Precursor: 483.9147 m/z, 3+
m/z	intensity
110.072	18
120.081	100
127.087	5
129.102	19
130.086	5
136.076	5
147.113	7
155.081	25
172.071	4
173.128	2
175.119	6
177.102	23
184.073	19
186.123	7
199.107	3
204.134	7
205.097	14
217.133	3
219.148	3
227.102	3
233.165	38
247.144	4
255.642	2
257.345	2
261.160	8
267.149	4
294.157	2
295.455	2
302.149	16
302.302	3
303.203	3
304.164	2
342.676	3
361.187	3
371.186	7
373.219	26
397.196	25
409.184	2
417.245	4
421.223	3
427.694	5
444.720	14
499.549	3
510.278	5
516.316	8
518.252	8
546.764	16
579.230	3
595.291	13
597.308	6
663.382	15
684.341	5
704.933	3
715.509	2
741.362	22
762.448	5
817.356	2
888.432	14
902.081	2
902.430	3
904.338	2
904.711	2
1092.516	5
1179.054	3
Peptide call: FLPGFFGSSHPTR [very strong, 99%]
Mods: none | Monoisotopic mass: 1448.7201 Da | Intensity explained: 65% | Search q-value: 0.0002 | Order taken from the database: F1-L2, P11-T12
Annotated peaks:
110.072	18	immonium H
120.081	100	immonium F
127.087	5	internal-PG-28
129.102	19	n/a
130.086	5	n/a
136.076	5	n/a
147.113	7	n/a
155.081	25	internal-PG
172.071	4	n/a
173.128	2	n/a
175.119	6	y1
177.102	23	n/a
184.073	19	n/a
186.123	7	n/a
199.107	3	internal-PT
204.134	7	n/a
205.097	14	n/a
217.133	3	n/a
219.148	3	n/a
227.102	3	n/a
233.165	38	a2
247.144	4	n/a
255.642	2	y4^2+
257.345	2	n/a
261.160	8	b2
267.149	4	n/a
294.157	2	n/a
295.455	2	n/a
302.149	16	internal-PGF
302.302	3	n/a
303.203	3	n/a
304.164	2	n/a
342.676	3	y6^2+
361.187	3	n/a
371.186	7	y7^2+
373.219	26	y3
397.196	25	y11^3+
409.184	2	internal-GFFG
417.245	4	n/a
421.223	3	n/a
427.694	5	n/a
444.720	14	y8^2+
499.549	3	n/a
510.278	5	y4
516.316	8	n/a
518.252	8	y9^2+
546.764	16	y10^2+
579.230	3	n/a
595.291	13	y11^2+
597.308	6	y5
663.382	15	n/a
684.341	5	y6
704.933	3	n/a
715.509	2	n/a
741.362	22	y7
762.448	5	n/a
817.356	2	n/a
888.432	14	y8
902.081	2	n/a
902.430	3	n/a
904.338	2	n/a
904.711	2	n/a
1092.516	5	y10
1179.054	3	n/a
Likely also present: GFVFVNVGK (2+, m/z 483.77): y1 147.113, y2 204.134, b2 205.097, y3 303.203, b3 304.164, y4 417.245, y5 516.316, y6 663.382, y7 762.448

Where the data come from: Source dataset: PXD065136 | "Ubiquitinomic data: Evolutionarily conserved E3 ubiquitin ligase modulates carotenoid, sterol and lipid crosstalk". organism=Phaffia rhodozyma. Protein digestion was performed with trypsin. The fragmentation method was HCD, and the measurements were made on Q Exactive HF-X.